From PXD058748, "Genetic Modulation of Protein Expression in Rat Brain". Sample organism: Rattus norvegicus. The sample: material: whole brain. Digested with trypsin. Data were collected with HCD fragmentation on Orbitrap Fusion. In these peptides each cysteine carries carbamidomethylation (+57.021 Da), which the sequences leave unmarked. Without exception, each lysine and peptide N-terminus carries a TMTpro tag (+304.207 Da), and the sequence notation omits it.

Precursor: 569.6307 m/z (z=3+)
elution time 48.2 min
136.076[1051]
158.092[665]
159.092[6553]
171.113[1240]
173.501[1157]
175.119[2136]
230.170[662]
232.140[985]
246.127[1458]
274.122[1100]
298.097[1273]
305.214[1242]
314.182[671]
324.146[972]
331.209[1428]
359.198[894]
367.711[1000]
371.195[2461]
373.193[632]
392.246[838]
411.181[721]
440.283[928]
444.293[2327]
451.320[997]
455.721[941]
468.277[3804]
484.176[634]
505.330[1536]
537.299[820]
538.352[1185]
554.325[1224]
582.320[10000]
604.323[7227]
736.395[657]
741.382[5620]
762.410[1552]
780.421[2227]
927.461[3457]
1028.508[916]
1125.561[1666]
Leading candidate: YNPTWHCIVGR [99%]
Modifications: only the fixed ones
Precursor error: +1.1 ppm
Backbone bonds with an ion: 10 of 10
Residues whose order the peaks leave open: none
What each peak is:
136.076[1051] imm Y
158.092[665] y1-NH3
159.092[6553] imm W
171.113[1240] ?
173.501[1157] ?
175.119[2136] y1
230.170[662] ?
232.140[985] y2
246.127[1458] int. CI-CO
274.122[1100] int. CI
298.097[1273] int. HC
305.214[1242] cleaved tag
314.182[671] y3-NH3
324.146[972] int. WH
331.209[1428] y3
359.198[894] ?
367.711[1000] ?
371.195[2461] y6++
373.193[632] int. CIV
392.246[838] ?
411.181[721] int. HCI
440.283[928] a1
444.293[2327] y4
451.320[997] ?
455.721[941] y7-NH3++
468.277[3804] b1
484.176[634] int. WHC
505.330[1536] ?
537.299[820] ?
538.352[1185] ?
554.325[1224] a2
582.320[10000] b2
604.323[7227] y5
736.395[657] ?
741.382[5620] y6
762.410[1552] b4-H2O
780.421[2227] b4
927.461[3457] y7
1028.508[916] y8
1125.561[1666] y9